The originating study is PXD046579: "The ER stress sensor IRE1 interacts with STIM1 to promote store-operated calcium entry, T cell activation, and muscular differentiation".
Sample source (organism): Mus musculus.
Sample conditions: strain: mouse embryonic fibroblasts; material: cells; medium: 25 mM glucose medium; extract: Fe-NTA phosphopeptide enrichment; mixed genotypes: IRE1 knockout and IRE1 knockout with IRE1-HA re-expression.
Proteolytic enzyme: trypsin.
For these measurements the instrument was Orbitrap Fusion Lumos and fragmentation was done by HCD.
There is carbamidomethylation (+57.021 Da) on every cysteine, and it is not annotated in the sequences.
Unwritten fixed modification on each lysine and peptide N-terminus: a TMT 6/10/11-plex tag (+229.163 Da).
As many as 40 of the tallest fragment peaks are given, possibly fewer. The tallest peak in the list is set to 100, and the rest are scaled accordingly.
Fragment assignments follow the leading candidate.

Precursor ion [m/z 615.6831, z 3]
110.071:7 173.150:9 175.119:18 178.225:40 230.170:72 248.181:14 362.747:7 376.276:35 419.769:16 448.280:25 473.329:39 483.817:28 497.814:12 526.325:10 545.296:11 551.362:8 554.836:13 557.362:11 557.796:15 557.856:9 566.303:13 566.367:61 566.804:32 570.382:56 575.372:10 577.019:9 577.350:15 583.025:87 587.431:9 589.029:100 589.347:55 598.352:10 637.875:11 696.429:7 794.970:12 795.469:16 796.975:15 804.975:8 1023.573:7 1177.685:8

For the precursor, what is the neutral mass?
The calculation (m/z − 1.00728) × 3 returns 1844.027 Da.

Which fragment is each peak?
Imm-H = 110.071, whole tag = 230.170, b2++ = 362.747, y1 = 376.276, b3++ = 419.769, b4++ = 448.280, y2 = 473.329, b5++ = 497.814, b6++ = 526.325, b7++ = 554.836, y3 = 570.382, precursor-H3PO4+++ = 583.025, b1 = 587.431, b8-H3PO4++ = 589.347, b9-H3PO4++ = 637.875, y5-H3PO4 = 696.429, y9-H3PO4 = 1023.573, b8-H3PO4 = 1177.685

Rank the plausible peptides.
KHNGVGGS[Phospho]PPK, probability 99%

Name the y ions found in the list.
y1, y2 and y3.

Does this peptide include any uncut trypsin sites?
Cleavage was missed after K1, for a total of 1.

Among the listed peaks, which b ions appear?
b1, b2, b3, b4, b5, b6 and b7.

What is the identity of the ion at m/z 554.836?
The m/z 554.836 peak is b7++, meaning the first 7 residues (KHNGVGG), charge 2+.